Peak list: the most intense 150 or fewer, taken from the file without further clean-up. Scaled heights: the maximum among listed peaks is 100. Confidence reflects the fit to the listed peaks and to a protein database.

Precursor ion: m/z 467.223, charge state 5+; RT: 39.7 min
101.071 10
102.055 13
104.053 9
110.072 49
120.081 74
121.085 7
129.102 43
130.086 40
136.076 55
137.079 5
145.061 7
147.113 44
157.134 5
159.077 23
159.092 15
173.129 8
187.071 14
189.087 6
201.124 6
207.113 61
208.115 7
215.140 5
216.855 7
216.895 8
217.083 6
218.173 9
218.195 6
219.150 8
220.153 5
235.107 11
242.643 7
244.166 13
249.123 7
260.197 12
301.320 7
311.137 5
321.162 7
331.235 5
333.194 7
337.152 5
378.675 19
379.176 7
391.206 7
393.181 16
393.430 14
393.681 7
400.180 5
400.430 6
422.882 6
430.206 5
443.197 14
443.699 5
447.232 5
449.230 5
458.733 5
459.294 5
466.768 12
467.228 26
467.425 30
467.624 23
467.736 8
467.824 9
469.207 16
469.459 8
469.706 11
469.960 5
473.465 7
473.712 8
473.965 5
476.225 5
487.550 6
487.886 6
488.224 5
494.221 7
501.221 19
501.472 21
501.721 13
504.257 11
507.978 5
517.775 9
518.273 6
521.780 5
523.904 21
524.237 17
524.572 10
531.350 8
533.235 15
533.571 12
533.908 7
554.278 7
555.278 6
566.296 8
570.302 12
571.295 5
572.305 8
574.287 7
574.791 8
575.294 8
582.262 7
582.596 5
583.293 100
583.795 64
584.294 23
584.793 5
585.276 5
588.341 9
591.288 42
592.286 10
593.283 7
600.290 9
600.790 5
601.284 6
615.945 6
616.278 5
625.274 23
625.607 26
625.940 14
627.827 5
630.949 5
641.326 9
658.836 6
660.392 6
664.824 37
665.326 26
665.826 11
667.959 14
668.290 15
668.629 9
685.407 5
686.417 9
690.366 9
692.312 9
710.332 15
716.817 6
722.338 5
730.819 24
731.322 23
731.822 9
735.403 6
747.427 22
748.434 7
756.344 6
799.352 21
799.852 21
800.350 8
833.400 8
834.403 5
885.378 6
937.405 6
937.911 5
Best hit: HRAFEDEMSGRSGHFEQAIK
Assignment confidence: secure
Competing matches: none
Mods: none
Chemical formula: C99H150N32O32S
Calculated mass: 2331.0815 Da
Bond coverage: 11 of 19
Protein match: Spectrin beta chain, non-erythrocytic 1 (Sptbn1, Q62261)
Taxon: Mus musculus
Residues the ladder does not order: H1-E5, S9-G13
Peak labels: imm Q = 101.071 | imm E = 102.055 | imm M = 104.053 | imm H = 110.072 | imm F = 120.081 | imm F 13C = 121.085 | y1-H2O+ = 129.102 | y1-NH3+ = 130.086 | y1+ = 147.113 | y2+ = 260.197 | b5++ = 321.162 | y3+ = 331.235 | b6++ = 378.675 | b6++ 13C = 379.176 | b7++ = 443.197 | b7++ 13C = 443.699 | y4+ = 459.294 | b13+++ = 487.550 | b13+++ 13C = 487.886 | b13+++ 13C2 = 488.224 | int(RAFE) = 504.257 | b14+++ = 533.235 | b14+++ 13C = 533.571 | b14+++ 13C2 = 533.908 | b15+++ = 582.262 | b15+++ 13C = 582.596 | y5+ = 588.341 | b16+++ = 625.274 | b16+++ 13C = 625.607 | b16+++ 13C2 = 625.940 | y12++ = 658.836 | b17+++ = 667.959 | b17+++ 13C = 668.290 | b17+++ 13C2 = 668.629 | b13++ = 730.819 | b13++ 13C = 731.322 | b13++ 13C2 = 731.822 | y6+ = 735.403 | b6+ = 756.344 | b14++ = 799.352 | b14++ 13C = 799.852 | b14++ 13C2 = 800.350 | b7+ = 885.378 | b16++ = 937.405 | b16++ 13C = 937.911

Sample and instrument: Organism(s): Mus musculus. Conditions of this sample: strain: C57BL/10J; extract: SDS lysate, MED FASP LysC and trypsin digest. The proteins underwent trypsin digestion. The mass spectrometer used was Q Exactive HF, with HCD as the fragmentation method.